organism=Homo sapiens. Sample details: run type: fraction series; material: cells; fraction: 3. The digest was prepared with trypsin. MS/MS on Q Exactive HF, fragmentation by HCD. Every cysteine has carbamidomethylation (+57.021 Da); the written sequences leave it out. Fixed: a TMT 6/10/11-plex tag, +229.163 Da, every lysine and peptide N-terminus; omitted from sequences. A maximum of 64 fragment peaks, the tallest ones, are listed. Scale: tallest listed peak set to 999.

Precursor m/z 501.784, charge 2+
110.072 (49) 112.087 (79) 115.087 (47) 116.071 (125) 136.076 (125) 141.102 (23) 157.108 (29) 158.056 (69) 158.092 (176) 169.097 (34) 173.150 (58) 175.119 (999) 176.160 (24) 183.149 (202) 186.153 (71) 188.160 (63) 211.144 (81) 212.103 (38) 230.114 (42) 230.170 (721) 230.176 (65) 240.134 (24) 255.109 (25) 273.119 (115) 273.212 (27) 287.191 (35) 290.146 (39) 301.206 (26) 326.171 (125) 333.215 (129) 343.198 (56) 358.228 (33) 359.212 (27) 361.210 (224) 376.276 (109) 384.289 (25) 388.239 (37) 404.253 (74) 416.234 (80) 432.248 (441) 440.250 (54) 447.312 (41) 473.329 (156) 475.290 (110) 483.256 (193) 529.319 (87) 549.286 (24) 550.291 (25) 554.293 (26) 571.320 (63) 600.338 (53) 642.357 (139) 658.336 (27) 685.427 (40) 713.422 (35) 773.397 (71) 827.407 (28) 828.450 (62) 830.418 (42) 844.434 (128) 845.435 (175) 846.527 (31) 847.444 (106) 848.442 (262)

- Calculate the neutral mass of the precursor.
  A neutral mass of 1001.553 Da follows from (m/z − 1.00728) × 2.

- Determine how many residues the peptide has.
  A total of 7 residues.

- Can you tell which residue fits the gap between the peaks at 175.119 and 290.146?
  The step is 115.027; aspartate (D) has residue mass 115.027 and matches it.

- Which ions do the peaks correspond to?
  m/z 175.119: y1
m/z 290.146: y2
m/z 571.320: y5
m/z 642.357: y6
m/z 361.210: b1
m/z 432.248: b2
m/z 600.338: b4
m/z 713.422: b5
m/z 828.450: b6
m/z 157.108: y1-H2O
m/z 158.092: y1-NH3
m/z 273.119: y2-NH3
m/z 483.256: y4-NH3
m/z 554.293: y5-NH3
m/z 333.215: a1
m/z 404.253: a2
m/z 475.290: a3
m/z 685.427: a5
m/z 141.102: int AP-CO
m/z 169.097: int AP
m/z 183.149: int PI-CO
m/z 211.144: int PI
m/z 240.134: int AAP
m/z 326.171: int PID
m/z 112.087: imm R-NH3
m/z 230.170: whole tag

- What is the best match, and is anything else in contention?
  MAAPIDR (strong, 95%)

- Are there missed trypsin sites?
  Zero missed sites.

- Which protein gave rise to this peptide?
  Heterogeneous nuclear ribonucleoprotein M (HNRNPM, P52272), residues 497 to 503.